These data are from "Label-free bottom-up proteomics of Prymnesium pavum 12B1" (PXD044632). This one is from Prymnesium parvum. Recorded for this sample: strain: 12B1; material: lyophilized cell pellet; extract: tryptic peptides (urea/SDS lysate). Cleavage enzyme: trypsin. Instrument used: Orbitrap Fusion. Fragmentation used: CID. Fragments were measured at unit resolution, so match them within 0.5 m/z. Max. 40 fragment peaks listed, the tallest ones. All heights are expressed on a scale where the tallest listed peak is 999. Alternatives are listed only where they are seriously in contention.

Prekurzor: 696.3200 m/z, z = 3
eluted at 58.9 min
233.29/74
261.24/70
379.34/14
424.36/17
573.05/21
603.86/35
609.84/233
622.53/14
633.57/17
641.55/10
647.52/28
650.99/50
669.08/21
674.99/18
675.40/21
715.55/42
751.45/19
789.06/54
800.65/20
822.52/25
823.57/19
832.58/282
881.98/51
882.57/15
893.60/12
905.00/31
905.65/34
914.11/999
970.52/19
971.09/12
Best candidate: FLYSM[Oxidation]EGVNHAAAM[Oxidation]TGEVK (prob. 99%)
Mods: oxidation on M5 and oxidation on M14
Formula: C90H139N23O30S2
Calculated mass: 2085.9500 Da
Explained intensity: 85%
Bonds covered: 10 of 18
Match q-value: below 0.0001
Peak annotations: a2 233.29 | b2 261.24 | y11++ 573.05 | y17+++ 609.84 | y18+++ 647.52 | y13++ 650.99 | b12++ 669.08 | y14++ 715.55 | y15++ 789.06 | y8 822.52 | y16++ 832.58 | y9 893.60 | y17-H2O++ 905.00 | y17++ 914.11